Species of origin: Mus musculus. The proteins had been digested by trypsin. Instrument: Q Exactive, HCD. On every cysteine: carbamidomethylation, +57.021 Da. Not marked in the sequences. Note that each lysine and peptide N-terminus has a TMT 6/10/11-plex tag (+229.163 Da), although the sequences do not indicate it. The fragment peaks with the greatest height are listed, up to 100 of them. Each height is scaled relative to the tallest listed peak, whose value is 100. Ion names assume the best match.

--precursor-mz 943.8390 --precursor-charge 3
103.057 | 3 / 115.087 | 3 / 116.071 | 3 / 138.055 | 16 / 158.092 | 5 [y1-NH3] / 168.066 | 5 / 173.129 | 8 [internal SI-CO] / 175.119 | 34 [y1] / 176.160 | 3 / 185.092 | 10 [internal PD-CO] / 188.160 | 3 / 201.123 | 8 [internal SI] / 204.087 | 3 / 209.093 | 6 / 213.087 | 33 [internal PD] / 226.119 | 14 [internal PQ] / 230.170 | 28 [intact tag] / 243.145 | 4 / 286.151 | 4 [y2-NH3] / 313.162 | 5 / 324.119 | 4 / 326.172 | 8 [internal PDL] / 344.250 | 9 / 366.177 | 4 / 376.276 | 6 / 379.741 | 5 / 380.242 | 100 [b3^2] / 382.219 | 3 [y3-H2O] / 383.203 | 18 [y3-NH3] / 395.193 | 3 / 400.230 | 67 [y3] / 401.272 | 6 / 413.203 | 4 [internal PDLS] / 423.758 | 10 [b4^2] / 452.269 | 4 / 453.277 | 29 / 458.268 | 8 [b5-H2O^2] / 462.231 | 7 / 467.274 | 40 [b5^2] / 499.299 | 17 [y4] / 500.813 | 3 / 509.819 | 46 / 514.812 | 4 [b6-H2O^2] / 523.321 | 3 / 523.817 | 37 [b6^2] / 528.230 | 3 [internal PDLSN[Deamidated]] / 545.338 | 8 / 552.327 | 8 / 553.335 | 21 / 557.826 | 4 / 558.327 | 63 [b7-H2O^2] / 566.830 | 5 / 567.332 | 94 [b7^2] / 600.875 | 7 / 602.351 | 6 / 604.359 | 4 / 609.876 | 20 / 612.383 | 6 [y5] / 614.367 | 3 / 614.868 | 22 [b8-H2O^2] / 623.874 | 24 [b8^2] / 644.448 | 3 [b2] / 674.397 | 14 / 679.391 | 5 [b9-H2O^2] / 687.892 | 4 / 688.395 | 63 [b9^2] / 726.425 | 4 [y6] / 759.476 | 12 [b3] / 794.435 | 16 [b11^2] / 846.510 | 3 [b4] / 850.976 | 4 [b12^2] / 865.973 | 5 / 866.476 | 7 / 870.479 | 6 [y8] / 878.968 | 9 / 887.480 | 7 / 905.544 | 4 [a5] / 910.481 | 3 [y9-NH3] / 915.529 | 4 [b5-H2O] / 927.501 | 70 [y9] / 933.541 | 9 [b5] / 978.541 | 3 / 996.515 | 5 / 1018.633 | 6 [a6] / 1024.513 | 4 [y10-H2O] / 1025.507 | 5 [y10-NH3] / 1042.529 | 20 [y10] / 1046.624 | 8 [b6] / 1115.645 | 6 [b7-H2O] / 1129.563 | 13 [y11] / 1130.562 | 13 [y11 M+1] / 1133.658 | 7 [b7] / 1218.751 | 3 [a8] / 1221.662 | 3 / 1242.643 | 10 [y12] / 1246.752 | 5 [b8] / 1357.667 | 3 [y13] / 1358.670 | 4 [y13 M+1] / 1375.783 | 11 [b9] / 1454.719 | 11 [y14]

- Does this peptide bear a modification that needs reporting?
  Yes, this peptide carries deamidation on N14.

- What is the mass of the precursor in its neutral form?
  In daltons, 2828.495, from (m/z − 1.00728) × 3.

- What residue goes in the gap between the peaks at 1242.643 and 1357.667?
  The difference is 115.024, which corresponds to aspartate (D), residue mass 115.027.

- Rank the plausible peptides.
  GKDSSISLEPDLSN[Deamidated]GGSNIVPQR
Reliability: 99%

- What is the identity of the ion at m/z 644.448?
  The ion observed at m/z 644.448 is b2. It represents the first 2 residues (GK), charge 1+.

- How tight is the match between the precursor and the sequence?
  We calculate m/z 943.8380, so the error is +1.1 ppm.

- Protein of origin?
  Cardiomyopathy-associated protein 5 (Cmya5, Q70KF4), residues 262 to 284.

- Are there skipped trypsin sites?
  1, located after K2.